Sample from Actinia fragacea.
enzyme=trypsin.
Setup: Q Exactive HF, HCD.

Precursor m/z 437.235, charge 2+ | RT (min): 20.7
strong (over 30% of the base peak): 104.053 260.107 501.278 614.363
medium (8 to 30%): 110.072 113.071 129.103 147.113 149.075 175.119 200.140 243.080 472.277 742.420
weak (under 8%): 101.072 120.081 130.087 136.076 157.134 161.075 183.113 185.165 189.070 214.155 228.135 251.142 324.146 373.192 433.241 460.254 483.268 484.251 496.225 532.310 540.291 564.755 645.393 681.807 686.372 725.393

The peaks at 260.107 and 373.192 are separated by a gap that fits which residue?
Gap of 113.085 observed, consistent with residue mass 113.084 for leucine or isoleucine (L/I).

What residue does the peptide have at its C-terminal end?
Arginine, written R.

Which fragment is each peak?
101.072 Q immonium
104.053 M immonium
175.119 y1
243.080 b2-17
251.142 y4^2+
260.107 b2
373.192 b3
483.268 y4-18
484.251 y4-17
501.278 y4
614.363 y5
725.393 y6-17
742.420 y6

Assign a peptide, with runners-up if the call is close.
1. MQIPTQR, almost certain

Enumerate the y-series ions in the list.
y1, y4, y5 and y6.

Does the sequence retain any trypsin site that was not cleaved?
There are none.